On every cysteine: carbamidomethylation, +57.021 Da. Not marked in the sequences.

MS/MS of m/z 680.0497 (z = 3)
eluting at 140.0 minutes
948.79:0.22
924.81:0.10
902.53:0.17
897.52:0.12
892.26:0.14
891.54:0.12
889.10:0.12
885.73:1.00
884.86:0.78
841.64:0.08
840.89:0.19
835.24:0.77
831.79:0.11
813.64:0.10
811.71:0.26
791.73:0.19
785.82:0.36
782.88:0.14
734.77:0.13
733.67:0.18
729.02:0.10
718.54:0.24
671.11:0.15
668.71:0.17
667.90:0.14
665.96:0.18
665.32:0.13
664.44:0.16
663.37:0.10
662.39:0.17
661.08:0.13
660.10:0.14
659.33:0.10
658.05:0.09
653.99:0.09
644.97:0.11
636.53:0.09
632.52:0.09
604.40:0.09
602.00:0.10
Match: FPLVLGGDHSIAIGTLAGTAK
How sure: 90%
Next best: none in contention
Mass error: +0.7 ppm; Bond coverage: 5 of 20; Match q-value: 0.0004; From protein: Arginase (rocF, P39138); Position in protein: 89-109; Neutral mass: 2037.127 Da; Stretches of unproven order: F1-P2, L3-V4, L5-I11, G14-K21
Fragment annotation:
718.54,y8
791.73,y17++
902.53,y10
897.52,y19++
604.40,b12++

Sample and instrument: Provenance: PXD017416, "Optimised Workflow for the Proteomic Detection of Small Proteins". The biological material was derived from Bacillus subtilis subsp. subtilis str. 168. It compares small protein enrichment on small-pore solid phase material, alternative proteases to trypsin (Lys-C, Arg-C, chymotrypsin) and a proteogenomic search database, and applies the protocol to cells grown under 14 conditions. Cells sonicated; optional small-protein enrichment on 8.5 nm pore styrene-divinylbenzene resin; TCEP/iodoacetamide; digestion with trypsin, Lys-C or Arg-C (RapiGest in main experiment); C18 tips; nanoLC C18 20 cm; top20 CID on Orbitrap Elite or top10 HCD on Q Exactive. The sample: strain: 168 trp+; material: cells; extract: Lys-C digest; method: LTQ Orbitrap Elite, CID. The proteins underwent trypsin digestion. The fragmentation method was CID. MS2 resolution: low (0.5 m/z tolerance).